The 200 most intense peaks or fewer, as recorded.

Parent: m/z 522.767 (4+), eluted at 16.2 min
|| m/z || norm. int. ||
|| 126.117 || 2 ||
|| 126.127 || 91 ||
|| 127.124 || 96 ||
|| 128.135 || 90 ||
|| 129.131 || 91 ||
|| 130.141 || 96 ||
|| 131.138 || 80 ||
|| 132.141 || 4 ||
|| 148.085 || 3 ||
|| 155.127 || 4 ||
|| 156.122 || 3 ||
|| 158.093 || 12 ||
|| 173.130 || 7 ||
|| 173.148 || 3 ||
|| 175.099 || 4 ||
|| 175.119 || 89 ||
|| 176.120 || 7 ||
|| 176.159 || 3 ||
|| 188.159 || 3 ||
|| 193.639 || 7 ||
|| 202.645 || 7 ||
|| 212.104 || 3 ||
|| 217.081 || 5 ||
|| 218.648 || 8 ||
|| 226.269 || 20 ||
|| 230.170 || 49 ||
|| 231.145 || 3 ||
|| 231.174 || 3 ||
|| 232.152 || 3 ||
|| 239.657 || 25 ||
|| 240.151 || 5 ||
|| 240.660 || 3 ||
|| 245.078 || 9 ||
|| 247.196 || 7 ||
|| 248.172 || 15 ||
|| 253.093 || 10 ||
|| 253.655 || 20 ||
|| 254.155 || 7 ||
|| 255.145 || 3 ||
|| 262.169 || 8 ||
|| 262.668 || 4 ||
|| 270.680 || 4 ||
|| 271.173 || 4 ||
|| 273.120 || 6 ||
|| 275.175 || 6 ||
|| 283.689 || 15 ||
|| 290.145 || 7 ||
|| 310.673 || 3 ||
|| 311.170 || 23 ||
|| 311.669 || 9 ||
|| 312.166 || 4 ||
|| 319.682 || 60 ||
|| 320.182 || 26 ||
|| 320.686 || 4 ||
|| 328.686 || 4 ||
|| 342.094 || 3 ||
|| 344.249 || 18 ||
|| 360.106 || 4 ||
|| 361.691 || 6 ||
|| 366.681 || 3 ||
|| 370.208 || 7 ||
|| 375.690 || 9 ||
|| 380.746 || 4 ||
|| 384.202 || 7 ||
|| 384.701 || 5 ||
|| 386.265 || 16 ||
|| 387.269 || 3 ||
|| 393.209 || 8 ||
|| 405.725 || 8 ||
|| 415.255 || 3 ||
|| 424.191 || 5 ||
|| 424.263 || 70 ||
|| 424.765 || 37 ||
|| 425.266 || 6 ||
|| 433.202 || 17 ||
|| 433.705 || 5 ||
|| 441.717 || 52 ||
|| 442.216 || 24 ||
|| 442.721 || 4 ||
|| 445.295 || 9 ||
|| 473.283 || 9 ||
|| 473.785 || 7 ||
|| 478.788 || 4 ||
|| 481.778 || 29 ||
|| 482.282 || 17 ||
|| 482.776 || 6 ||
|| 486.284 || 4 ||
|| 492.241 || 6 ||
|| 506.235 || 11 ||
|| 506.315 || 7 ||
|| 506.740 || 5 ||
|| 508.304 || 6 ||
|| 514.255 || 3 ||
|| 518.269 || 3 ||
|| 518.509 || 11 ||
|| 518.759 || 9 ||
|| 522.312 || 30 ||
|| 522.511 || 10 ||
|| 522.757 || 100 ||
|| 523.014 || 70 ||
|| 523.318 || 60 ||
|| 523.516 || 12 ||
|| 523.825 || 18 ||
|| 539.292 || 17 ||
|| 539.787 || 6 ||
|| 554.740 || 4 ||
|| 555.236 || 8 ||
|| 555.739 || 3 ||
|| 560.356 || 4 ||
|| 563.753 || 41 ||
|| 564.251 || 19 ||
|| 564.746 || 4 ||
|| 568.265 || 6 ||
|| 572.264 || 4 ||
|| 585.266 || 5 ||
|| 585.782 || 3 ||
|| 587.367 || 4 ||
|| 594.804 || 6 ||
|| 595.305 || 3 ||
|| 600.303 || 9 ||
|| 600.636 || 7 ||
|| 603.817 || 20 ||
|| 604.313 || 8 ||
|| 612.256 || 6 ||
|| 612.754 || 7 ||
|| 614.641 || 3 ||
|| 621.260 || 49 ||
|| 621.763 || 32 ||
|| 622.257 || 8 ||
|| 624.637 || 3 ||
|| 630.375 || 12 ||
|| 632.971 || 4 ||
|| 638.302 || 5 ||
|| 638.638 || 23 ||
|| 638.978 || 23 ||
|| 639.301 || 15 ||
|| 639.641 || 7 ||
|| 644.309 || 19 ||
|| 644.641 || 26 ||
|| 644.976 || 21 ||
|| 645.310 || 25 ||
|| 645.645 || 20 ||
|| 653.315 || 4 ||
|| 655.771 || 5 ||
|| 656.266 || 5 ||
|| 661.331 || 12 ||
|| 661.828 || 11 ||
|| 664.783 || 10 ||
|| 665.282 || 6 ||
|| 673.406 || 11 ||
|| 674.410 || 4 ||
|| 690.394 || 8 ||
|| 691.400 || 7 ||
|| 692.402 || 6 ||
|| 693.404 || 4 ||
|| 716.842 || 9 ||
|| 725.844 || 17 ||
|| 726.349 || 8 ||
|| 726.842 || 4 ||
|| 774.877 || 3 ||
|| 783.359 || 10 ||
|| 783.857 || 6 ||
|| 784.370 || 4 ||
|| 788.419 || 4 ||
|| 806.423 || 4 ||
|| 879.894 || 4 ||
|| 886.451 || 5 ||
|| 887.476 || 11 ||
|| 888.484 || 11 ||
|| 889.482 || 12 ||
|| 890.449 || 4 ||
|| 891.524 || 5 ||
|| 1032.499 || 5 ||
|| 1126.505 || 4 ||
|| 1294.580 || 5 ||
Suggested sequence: (tmt)-RHDEDEDDSLK(tmt)DR, highly likely
Mods: a TMT 6/10/11-plex tag on the N-terminus and a TMT 6/10/11-plex tag on K11; Molecular formula: C79[13C]8H140N24[15N]2O33; Backbone bonds with an ion: 11 of 12; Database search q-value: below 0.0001; Source protein: Protein furry homolog-like (FRYL, O94915); Position in protein: 1329-1341; Species: Homo sapiens; Order not shown by the fragments: L10-K11
Peak annotations:
tag reporter: 126.117
tag reporter: 126.127
tag reporter: 127.124
tag reporter: 128.135
tag reporter: 129.131
tag reporter: 130.141
tag reporter: 131.138
tag reporter M+1: 132.141
y(1)-NH3: 158.093
y(1): 175.119
y(1) M+1: 176.120
b(1)^2: 193.639
int(DE-CO): 217.081
cleaved tag: 230.170
cleaved tag M+1: 231.174
int(DE): 245.078
int(HD): 253.093
b(2)-NH3^2: 253.655
b(2)-NH3^2 M+1: 254.155
b(2)^2: 262.169
b(2)^2 M+1: 262.668
y(2)-NH3: 273.120
y(2): 290.145
b(3)-H2O^2: 310.673
b(3)-NH3^2: 311.170
b(3)-NH3^2 M+1: 311.669
b(3)^2: 319.682
b(3)^2 M+1: 320.182
b(3)^2 M+2: 320.686
int(DED-H2O): 342.094
int(DED): 360.106
b(4)-NH3^2: 375.690
y(4)^2: 380.746
b(4)^2: 384.202
b(4)^2 M+1: 384.701
b(1): 386.265
b(1) M+1: 387.269
y(5)-H2O^2: 415.255
y(5)^2: 424.263
y(5)^2 M+1: 424.765
y(5)^2 M+2: 425.266
b(5)-NH3^2: 433.202
b(5)-NH3^2 M+1: 433.705
b(5)^2: 441.717
b(5)^2 M+1: 442.216
b(5)^2 M+2: 442.721
y(6)^2: 481.778
y(6)^2 M+1: 482.282
b(6)^2: 506.235
b(6)^2 M+1: 506.740
p-H2O^4: 518.269
p-NH3^4: 518.509
p-NH3^4 M+1: 518.759
y(7)^2: 539.292
b(7)-H2O^2: 554.740
b(7)-NH3^2: 555.236
b(7)-NH3^2 M+1: 555.739
b(7)^2: 563.753
b(7)^2 M+1: 564.251
y(12)^3: 568.265
y(8)-H2O^2: 594.804
y(8)-H2O^2 M+1: 595.305
b(11)^3: 600.303
b(11)^3 M+1: 600.636
y(8)^2: 603.817
b(8)-H2O^2: 612.256
b(8)-NH3^2: 612.754
b(8)^2: 621.260
b(8)^2 M+1: 621.763
y(3)-NH3: 630.375
b(12)^3: 638.638
b(12)^3 M+1: 638.978
b(9)-H2O^2: 655.771
y(9)^2: 661.331
y(9)^2 M+1: 661.828
b(9)^2: 664.783
b(9)^2 M+1: 665.282
int(DSLK(tmt)): 673.406
int(DSLK(tmt)) M+1: 674.410
y(10)-H2O^2: 716.842
y(10)^2: 725.844
y(10)^2 M+1: 726.349
y(11)^2: 783.359
y(11)^2 M+1: 783.857
b(7): 1126.505

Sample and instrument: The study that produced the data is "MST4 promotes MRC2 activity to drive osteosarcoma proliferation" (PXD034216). Sample: Homo sapiens. Conditions of this sample: strain: SaOS-2; material: osteosarcoma cells; tmt mix: MST4 overexpression and empty vector control, three replicates each. Protease: trypsin. MS/MS on Orbitrap Fusion, fragmentation by HCD.